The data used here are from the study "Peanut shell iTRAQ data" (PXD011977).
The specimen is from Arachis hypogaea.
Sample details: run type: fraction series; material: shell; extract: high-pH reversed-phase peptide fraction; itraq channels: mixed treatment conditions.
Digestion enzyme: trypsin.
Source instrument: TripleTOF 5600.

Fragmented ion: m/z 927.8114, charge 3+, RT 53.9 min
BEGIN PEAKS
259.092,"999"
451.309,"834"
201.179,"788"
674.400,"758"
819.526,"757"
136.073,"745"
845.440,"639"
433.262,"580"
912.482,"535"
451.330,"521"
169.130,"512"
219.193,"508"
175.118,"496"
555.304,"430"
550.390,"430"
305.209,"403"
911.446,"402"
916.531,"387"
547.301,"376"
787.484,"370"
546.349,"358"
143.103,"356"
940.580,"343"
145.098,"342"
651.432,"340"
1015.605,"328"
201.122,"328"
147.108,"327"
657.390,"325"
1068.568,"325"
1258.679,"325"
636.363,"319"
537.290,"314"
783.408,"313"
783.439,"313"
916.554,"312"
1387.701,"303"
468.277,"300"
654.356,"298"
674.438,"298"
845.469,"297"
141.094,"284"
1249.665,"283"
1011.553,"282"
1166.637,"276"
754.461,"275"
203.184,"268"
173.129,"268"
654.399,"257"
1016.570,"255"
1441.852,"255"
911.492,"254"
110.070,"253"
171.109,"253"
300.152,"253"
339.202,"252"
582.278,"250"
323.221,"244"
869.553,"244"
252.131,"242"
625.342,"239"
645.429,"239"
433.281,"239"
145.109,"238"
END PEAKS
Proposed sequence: [+304.2054]-QLQIEVDQEYSEAVNAIGLSDR
Estimated probability: 0.90
Modified residues: an iTRAQ 8-plex tag on the N-terminus
Calculated monoisotopic mass: 2780.4135 Da
Precursor mass error: -0.4 ppm
Explained intensity: 22%
Backbone bonds with an ion: 9 of 21
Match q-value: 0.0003
Order not shown by the fragments: D7-Q8, E9-V14, N15-D21
Annotation: 136.073 is Imm-Y | 175.118 is y1 | 305.209 is cleaved tag | 433.262 is b1 | 546.349 is b2 | 674.400 is b3 | 787.484 is b4 | 845.440 is y8 | 916.531 is b5 | 1015.605 is b6 | 1258.679 is b8